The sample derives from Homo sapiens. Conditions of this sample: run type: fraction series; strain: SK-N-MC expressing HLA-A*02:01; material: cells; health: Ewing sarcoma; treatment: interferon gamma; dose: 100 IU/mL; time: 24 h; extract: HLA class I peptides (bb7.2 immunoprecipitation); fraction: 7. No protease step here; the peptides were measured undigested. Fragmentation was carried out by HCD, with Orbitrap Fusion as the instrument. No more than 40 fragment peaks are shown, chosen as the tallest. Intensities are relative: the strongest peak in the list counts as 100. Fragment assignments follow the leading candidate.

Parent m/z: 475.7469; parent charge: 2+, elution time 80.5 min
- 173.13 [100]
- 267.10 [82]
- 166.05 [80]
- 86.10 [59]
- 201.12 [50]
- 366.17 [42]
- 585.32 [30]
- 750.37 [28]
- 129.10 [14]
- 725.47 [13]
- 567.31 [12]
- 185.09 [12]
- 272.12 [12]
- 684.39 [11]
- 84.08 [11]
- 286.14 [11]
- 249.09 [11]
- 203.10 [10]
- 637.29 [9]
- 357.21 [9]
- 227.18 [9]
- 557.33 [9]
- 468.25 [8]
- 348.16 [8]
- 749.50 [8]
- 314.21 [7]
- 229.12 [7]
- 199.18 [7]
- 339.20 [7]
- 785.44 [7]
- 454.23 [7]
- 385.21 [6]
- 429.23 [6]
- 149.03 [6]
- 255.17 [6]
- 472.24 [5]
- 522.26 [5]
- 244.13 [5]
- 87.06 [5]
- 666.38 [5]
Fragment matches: 166.05 (y1+ +M(ox)) | 267.10 (y2+ +T) | 366.17 (y3+ +V) | 522.26 (y5+ +GV) | 637.29 (y6+ +D) | 750.37 (y7+ +L) | 201.12 (b2+ +SL) | 314.21 (b3+ +L) | 429.23 (b4+ +D) | 585.32 (b6+ +GV) | 684.39 (b7+ +V) | 785.44 (b8+ +T) | 203.10 (y2-CH4SO+) | 249.09 (y2-H2O+) | 348.16 (y3-H2O+) | 468.25 (b5-H2O+) | 567.31 (b6-H2O+) | 666.38 (b7-H2O+) | 173.13 (a2+) | 557.33 (a6+) | 199.18 (internal LL-CO) | 227.18 (internal LL) | 229.12 (internal LD) | 272.12 (internal DGV) | 286.14 (internal LDG) | 357.21 (internal GVVT) | 385.21 (internal LDGV) | 86.10 (immonium L/I)
Hits:
#1 SLLDGVVTM(ox)	99%
Modifications: oxidation on M9
Theoretical neutral mass: 949.4790 Da
Explained intensity: 87%
Bond coverage: 6 of 8
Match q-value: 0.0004
Order not fixed by the main ion series: S1-L2, G5-V6